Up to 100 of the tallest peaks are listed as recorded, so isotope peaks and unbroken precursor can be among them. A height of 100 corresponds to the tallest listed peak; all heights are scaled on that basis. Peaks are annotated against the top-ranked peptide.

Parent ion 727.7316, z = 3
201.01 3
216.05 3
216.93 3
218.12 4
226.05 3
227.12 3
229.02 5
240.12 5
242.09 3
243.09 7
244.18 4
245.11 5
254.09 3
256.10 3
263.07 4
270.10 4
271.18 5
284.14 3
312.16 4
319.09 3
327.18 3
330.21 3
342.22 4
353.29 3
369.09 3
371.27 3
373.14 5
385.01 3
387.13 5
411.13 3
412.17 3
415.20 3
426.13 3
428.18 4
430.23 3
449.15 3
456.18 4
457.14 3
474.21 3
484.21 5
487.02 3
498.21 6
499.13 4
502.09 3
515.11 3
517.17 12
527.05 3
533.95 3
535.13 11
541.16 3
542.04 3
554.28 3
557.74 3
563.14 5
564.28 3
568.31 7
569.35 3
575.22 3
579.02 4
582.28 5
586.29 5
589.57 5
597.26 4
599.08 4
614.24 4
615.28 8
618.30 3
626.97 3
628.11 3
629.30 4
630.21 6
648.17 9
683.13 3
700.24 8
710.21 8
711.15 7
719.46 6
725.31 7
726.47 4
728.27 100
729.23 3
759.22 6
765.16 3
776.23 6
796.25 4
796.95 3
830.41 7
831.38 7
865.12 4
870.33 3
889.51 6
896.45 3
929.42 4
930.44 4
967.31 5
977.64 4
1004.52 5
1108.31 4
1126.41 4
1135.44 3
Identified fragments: 517.17: y4, 630.21: y5, 759.22: y6, 830.41: y7, 929.42: y8, 700.24: y13 2+, 242.09: b3, 428.18: b5, 967.31: b10, 484.21: b10 2+, 533.95: b11 2+, 626.97: b13 2+, 776.23: b16 2+, 889.51: b18 2+, 765.16: b8-H2O, 1135.44: b12-H2O
Possible sequences:
#1 IGAEGPEEIAVSVVAEIIQTR (prob. 99%)
Chemical formula: C95H161N25O33 | Calculated monoisotopic mass: 2180.1689 Da | Precursor error: +1.9 ppm | Bond coverage: 11 of 20 | Organism: Bacillus subtilis | Order taken from the database: I1-A3, E4-G5, P6-E8, I9-A10, S12-V13, Q19-R21

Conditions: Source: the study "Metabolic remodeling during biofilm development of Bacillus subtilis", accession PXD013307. The sample comes from Bacillus subtilis subsp. subtilis NCIB 3610 = ATCC 6051 = DSM 10. The sample: strain: NCIB 3610; material: pellicle biofilm cells; time: 28 h. The digestion used trypsin. Fragmentation: HCD. Low-resolution MS/MS; allow 0.5 m/z on fragment masses.